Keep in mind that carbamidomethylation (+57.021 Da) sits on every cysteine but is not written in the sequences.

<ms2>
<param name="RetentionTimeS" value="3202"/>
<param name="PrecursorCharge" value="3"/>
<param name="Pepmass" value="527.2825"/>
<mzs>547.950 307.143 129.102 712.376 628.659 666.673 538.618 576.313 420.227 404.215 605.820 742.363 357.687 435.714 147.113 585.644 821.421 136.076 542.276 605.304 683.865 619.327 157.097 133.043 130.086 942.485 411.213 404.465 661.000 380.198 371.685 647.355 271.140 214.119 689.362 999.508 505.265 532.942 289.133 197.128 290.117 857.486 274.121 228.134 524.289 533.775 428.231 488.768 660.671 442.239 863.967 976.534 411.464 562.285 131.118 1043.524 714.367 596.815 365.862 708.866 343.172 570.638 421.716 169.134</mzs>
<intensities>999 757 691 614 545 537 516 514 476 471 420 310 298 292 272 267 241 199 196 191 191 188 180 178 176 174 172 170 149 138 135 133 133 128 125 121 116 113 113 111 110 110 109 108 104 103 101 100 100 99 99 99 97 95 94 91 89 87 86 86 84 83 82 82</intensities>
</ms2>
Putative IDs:
1. (carb)-LGGVYAPRPSTGPHK: 75%
Fragment matches: a1 at 129.102, y14(2+) at 712.376, b8-H2O(2+) at 420.227, y11(2+) at 605.820, y1 at 147.113, Y immonium at 136.076, y13(2+) at 683.865, b1 at 157.097, y1-NH3 at 130.086, b3 at 271.140, b2 at 214.119, y10(2+) at 524.289, y9(2+) at 488.768, RPST internal at 442.239, y9 at 976.534, y11-H2O(2+) at 596.815

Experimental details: The sample originates from Trichoplusia ni. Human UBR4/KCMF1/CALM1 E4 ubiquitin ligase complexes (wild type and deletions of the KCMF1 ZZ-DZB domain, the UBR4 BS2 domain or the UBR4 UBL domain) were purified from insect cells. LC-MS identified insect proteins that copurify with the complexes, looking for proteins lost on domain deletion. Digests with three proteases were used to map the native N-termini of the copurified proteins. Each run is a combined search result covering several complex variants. Sample conditions: strain: High Five cells; material: purified recombinant human UBR4/KCMF1/CALM1 complex with copurified insect proteins; extract: HisTrap affinity and size-exclusion purification. Peptides were generated by digestion with trypsin. Instrument: Orbitrap Exploris 480; fragmentation: HCD.